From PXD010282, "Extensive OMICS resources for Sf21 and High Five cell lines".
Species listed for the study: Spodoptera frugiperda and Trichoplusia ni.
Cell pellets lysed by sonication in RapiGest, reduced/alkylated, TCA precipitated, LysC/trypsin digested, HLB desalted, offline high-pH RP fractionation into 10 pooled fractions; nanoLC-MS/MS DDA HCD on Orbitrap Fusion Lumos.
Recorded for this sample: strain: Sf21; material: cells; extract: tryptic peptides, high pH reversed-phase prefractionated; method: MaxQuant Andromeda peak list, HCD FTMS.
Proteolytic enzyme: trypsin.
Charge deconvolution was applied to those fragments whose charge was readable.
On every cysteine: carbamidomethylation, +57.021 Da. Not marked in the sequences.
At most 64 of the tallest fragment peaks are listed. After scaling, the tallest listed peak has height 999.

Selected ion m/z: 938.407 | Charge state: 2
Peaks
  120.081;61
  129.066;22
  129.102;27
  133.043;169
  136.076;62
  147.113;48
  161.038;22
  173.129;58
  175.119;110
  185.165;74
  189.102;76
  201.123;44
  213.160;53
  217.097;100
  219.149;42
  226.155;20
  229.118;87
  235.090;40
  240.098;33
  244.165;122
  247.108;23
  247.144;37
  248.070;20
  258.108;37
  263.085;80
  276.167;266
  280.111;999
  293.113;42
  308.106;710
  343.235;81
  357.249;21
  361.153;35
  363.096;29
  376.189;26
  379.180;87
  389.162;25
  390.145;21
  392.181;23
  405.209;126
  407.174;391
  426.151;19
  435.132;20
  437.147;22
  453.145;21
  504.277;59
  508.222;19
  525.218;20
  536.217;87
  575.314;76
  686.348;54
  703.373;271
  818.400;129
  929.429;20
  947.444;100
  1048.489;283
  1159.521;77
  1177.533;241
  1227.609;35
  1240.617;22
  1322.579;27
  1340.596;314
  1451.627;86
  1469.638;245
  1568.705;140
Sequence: CFVEYETEDQAVETR
Reliability: 99%
PTMs: only the fixed ones | Calculated mass: 1874.7993 Da | Explained intensity: 82% | Cleavages seen: 13 of 14 | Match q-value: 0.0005 | Measured neutral mass: 1874.799 Da | Residues the ladder does not order: C1-F2
Labelled peaks: a2 at 280.111; b2 at 308.106; b3 at 407.174; y11 at 1340.596; y9 at 1048.489; y6 at 703.373; y2 at 276.167; y12 at 1469.638; y10 at 1177.533; a1 at 133.043; y13 at 1568.705; y7 at 818.400; y3 at 405.209; y1 at 175.119; y8 at 947.444; int VE at 229.118; b4 at 536.217; a3 at 379.180; y12-18 at 1451.627; y10-18 at 1159.521; y5 at 575.314; Y immonium at 136.076; F immonium at 120.081; y4 at 504.277; y6-17 at 686.348; int VE-28 at 201.123; int FV-28 at 219.149; int EY at 293.113; int FV at 247.144; y11-18 at 1322.579; int FVE at 376.189; b3-18 at 389.162; int VEY at 392.181; y8-18 at 929.429; a4 at 508.222